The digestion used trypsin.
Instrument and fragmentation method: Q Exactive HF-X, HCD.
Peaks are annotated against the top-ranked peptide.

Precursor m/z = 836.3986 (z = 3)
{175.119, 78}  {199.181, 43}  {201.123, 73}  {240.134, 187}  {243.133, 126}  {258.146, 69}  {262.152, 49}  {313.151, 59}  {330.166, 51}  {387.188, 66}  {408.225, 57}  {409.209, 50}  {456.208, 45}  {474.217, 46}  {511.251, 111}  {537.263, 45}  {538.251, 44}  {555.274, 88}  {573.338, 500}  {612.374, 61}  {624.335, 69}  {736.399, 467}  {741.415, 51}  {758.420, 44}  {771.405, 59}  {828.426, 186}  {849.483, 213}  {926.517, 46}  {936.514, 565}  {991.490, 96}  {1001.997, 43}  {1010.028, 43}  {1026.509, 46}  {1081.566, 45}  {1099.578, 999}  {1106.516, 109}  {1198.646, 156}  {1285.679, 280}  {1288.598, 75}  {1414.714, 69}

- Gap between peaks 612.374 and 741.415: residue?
  The gap is 129.041, which matches glutamate (E), residue mass 129.043.

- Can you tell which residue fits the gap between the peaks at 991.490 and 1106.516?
  Difference 115.026, in line with aspartate (D) (residue mass 115.027).

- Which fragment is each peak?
  511.251: y4
624.335: y5
771.405: y6
828.426: y7
991.490: y8
1106.516: y9
258.146: b2
612.374: b5
741.415: b6
1288.598: b11
240.134: b2-H2O
1026.509: b9-H2O

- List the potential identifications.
  KEQLLEDSTEDLDYGFLSNYK
Confidence: near certain, 99%

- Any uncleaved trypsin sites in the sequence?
  The sequence shows 1: after K1.

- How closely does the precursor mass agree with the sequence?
  Expected m/z 836.3990; deviation -0.5 ppm.